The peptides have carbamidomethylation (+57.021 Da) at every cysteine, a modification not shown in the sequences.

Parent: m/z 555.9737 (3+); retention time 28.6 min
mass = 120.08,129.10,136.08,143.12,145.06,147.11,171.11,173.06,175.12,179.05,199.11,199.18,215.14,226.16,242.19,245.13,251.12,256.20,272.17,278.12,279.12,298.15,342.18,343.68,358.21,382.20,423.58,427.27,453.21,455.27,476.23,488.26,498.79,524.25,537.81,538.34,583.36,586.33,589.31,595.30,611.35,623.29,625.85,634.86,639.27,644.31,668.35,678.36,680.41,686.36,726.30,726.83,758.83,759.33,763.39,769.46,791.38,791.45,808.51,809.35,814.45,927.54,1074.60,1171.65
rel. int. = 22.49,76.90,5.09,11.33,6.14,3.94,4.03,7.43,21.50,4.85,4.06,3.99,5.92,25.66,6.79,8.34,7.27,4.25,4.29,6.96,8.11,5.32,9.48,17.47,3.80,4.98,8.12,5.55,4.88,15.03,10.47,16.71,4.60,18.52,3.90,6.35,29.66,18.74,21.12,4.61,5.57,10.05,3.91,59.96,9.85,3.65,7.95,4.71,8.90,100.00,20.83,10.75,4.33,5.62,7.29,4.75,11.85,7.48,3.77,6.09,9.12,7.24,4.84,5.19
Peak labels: 175.12 is y1; 488.26 is y5; 589.31 is y6; 686.36 is y7; 343.68 is y7++; 814.45 is y8; 927.54 is y9; 1074.60 is y10; 537.81 is y10++; 1171.65 is y11; 586.33 is y11++; 634.86 is y12++; 423.58 is y12+++; 173.06 is b1; 668.35 is y7-H2O; 455.27 is y9-H2O++; 625.85 is y12-H2O++; 145.06 is a1; 171.11 is int PT-CO; 199.11 is int PT; 226.16 is int PK; 242.19 is int LK; 245.13 is int PF; 342.18 is int PPF; 358.21 is int PFL; 583.36 is int PPFLK; 680.41 is int PKPPFL; 120.08 is imm(F)
Rank 1: [+43.0058]-EPKPPFLKPTGAGQR
How sure: almost certain, 99%
Mods: carbamylation on the N-terminus
Elemental formula: C75H120N22O21
Theoretical neutral mass: 1664.8998 Da
Precursor mass error: -0.3 ppm
Cleavages seen: 10 of 14
Protein match: FYN-binding protein 1 (FYB1, O15117)
Protein positions: 77-91
Precursor neutral mass: 1664.899 Da
Order not shown by the fragments: P2-K3, G11-Q14

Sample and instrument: The sample analysed here came from Homo sapiens. The peptides come from proteins digested with trypsin. Fragmentation by HCD.